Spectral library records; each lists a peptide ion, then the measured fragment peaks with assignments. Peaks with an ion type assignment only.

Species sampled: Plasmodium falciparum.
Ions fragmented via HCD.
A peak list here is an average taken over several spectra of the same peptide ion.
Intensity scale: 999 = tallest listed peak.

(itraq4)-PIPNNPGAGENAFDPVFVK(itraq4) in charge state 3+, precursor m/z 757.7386
  102.055(81) imm E
  127.087(37) int PG-CO
  145.109(246) intact tag
  155.082(104) int PG
  158.093(86) int NA-CO
  159.077(47) int GE-CO
  169.134(265) int PV-CO
  185.093(47) int DP-CO
  186.088(93) int NA
  187.072(123) int GE
  197.129(234) int PV
  212.104(79) int PN
  213.088(61) int DP
  216.099(33) int EN-CO
  226.083(60) int EN-H2O
  226.119(104) int PGA
  242.162(206) b1
  244.094(70) int EN
  258.109(41) int AGE
  263.104(38) int FD
  274.189(75) y1-NH3
  283.105(36) int GEN-H2O
  283.141(83) int PGAG
  291.216(999) y1
  301.115(81) int GEN
  312.156(83) int DPV
  315.131(34) int ENA
  326.148(67) int PNN
  327.252(289) a2
  344.198(156) int PVF
  355.247(682) b2
  367.241(98) y5++
  372.153(99) int AGEN
  390.284(544) y2
  412.184(128) int PGAGE
  443.267(35) int PVFV
  480.222(33) int PNNPG
  526.228(117) int PGAGEN
  537.354(735) y3
  551.259(34) int PNNPGA
  566.344(199) b4
  636.423(124) y4
  652.393(107) a5
  663.361(82) b5-NH3
  680.387(960) b5
  733.476(961) y5
  817.437(38) b7-NH3
  834.463(138) b7
  848.504(162) y6
  877.505(59) a8
  905.500(173) b8
  962.523(69) b9
  995.573(122) y7
  1066.611(35) y8
  1091.564(61) b10
  1205.610(33) b11
Confidence: confident

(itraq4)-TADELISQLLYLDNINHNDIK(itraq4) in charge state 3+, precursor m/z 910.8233
  136.076(238) imm Y
  145.108(106) intact tag
  183.113(47) int IS-H2O
  187.071(45) int AD
  201.123(44) int IS
  216.097(94) int SQ
  246.156(44) b1
  252.109(45) int NH
  291.215(651) y1
  329.181(55) int ISQ
  385.715(47) y5++
  404.299(807) y2
  432.221(711) b3
  519.325(96) y3
  533.274(41) a4
  556.302(64) y8++
  561.264(780) b4
  613.816(50) y9++
  633.371(305) y4
  646.352(111) a5
  670.354(53) y10++
  674.348(999) b5
  770.427(187) y5
  787.432(425) b6
  808.436(51) y12++
  856.454(83) b7-H2O
  867.446(74) y6-NH3
  874.458(47) b7
  884.466(193) y6
  972.511(50) y15++
  984.503(104) b8-H2O
  997.561(45) y7
  1002.521(162) b8
  1115.601(60) b9
Confidence: confident

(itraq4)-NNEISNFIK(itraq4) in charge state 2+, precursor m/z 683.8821
  145.108(361) intact tag
  173.128(16) int IS-CO
  183.113(18) int IS-H2O
  184.071(18) int SN-H2O
  201.123(29) int IS
  202.082(59) int SN
  226.082(18) int NE-H2O
  231.157(49) a1
  244.093(47) int NE
  259.152(221) b1
  274.188(14) y1-NH3
  291.215(999) y1
  315.166(28) int ISN
  345.200(29) a2
  349.151(74) int SNF
  357.176(27) int NEI
  373.195(127) b2
  404.299(353) y2
  462.236(30) int ISNF
  474.243(160) a3
  485.212(42) b3-NH3
  502.238(548) b3
  551.369(147) y3
  587.327(42) a4
  598.294(21) b4-NH3
  615.322(215) b4
  648.387(30) y4-NH3
  665.412(99) y4
  674.352(17) a5
  674.880(42) prec-H2O++
  675.371(135) prec-NH3++
  702.354(52) b5
  734.433(23) y5-H2O
  735.420(15) y5-NH3
  752.443(303) y5
  798.388(33) b6-H2O
  799.376(28) b6-NH3
  816.398(130) b6
  865.527(118) y6
  935.471(34) a7
  963.465(105) b7
  976.561(24) y7-H2O
  994.570(35) y7
  1076.551(28) b8
  1108.616(42) y8
Confidence: confident

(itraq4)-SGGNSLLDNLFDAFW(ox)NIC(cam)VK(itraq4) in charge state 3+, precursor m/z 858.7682
  159.092(103) imm W
  291.215(999) y1
  343.163(329) int LDN
  390.285(243) y2
  456.248(198) int LLDN
  460.230(139) b4
  547.260(498) b5
  550.316(729) y3
  577.275(92) int FW(ox)NI
  632.352(127) a6
  642.338(245) b6-H2O
  660.345(516) b6
  663.404(162) y4
  773.431(353) b7
  777.442(361) y5
  888.454(391) b8
  979.518(438) y6
  1002.501(482) b9
  1115.583(362) b10
  1126.582(209) y7
  1197.619(90) y8
  1377.680(92) b12
  1459.731(96) y10
Confidence: confident

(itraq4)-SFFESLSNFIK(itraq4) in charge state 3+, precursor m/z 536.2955
  145.108(65) intact tag
  173.129(54) int SL-CO
  183.113(18) int SL-H2O
  184.073(15) int SN-H2O
  201.124(42) int SL
  202.083(119) int SN
  232.142(68) b1
  233.166(50) int FI-CO
  234.124(70) int NF-CO
  261.161(11) int FI
  262.120(28) int NF
  291.216(999) y1
  349.152(41) int SNF
  379.211(156) b2
  404.300(694) y2
  498.285(119) a3
  526.280(237) b3
  551.369(270) y3
  627.327(37) a4
  648.385(60) y4-NH3
  655.323(350) b4
  665.412(151) y4
  714.360(29) a5
  724.344(476) b5-H2O
  735.418(142) y5-NH3
  742.354(365) b5
  752.444(154) y5
  827.443(20) a6
  837.429(115) b6-H2O
  855.440(53) b6
  924.461(111) b7-H2O
  942.471(30) b7
  1038.501(44) b8-H2O
  1056.515(53) b8
Confidence: confident